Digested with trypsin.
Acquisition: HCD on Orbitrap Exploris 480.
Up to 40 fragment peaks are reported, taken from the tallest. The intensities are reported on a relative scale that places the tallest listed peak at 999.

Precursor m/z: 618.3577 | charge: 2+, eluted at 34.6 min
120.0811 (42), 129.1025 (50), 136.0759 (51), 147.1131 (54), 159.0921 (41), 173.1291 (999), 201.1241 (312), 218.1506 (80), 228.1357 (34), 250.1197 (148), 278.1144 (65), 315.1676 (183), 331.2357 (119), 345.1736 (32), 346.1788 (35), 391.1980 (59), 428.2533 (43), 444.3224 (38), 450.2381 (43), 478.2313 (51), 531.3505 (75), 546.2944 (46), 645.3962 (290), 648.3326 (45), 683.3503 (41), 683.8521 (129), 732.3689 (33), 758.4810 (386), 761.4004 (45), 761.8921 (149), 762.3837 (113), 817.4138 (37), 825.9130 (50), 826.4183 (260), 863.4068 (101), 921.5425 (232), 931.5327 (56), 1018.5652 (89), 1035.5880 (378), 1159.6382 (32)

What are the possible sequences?
SLNYLNSILAK [confident]

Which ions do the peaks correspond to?
129.1025 = y1-H2O, 136.0759 = immonium Y, 147.1131 = y1, 173.1291 = a2, 201.1241 = b2, 218.1506 = y2, 228.1357 = internal-LN, 250.1197 = internal-NY-CO, 278.1144 = internal-NY, 315.1676 = b3, 331.2357 = y3, 391.1980 = internal-LNY, 428.2533 = internal-LNSI, 444.3224 = y4, 450.2381 = a4, 478.2313 = b4, 531.3505 = y5, 645.3962 = y6, 758.4810 = y7, 921.5425 = y8, 1018.5652 = b9, 1035.5880 = y9

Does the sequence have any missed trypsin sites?
No.

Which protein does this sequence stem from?
Branched-chain-amino-acid aminotransferase (ilvE, Q6M0Y6, Methanococcus maripaludis), residues 147 to 157.

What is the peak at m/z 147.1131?
It is y1 at m/z 147.1131: the last residue (K), charge 1+.

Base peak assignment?
mz=173.1291; ion=a2; description=the first 2 residues (SL), charge 1+, minus CO